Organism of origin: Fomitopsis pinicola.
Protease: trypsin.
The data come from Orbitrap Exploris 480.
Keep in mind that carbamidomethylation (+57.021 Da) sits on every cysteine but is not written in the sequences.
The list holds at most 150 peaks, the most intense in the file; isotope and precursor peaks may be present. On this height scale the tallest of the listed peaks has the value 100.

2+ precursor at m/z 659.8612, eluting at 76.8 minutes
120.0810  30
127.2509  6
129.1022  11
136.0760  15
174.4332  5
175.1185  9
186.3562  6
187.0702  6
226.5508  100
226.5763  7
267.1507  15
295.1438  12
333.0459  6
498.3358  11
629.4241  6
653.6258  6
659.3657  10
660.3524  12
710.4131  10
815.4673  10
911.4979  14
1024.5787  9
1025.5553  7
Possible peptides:
  FFISNPDLPIR, probability 99%
Modifications: none
Formula: C63H95N15O16
Calculated monoisotopic mass: 1317.7081 Da
Mass error: -0.2 ppm
Backbone bonds with an ion: 5 of 10
Precursor neutral mass: 1317.708 Da
Assigned peaks:
- 120.0810: immonium F
- 175.1185: y1
- 267.1507: a2
- 295.1438: b2
- 498.3358: y4
- 710.4131: y6
- 911.4979: y8
- 1024.5787: y9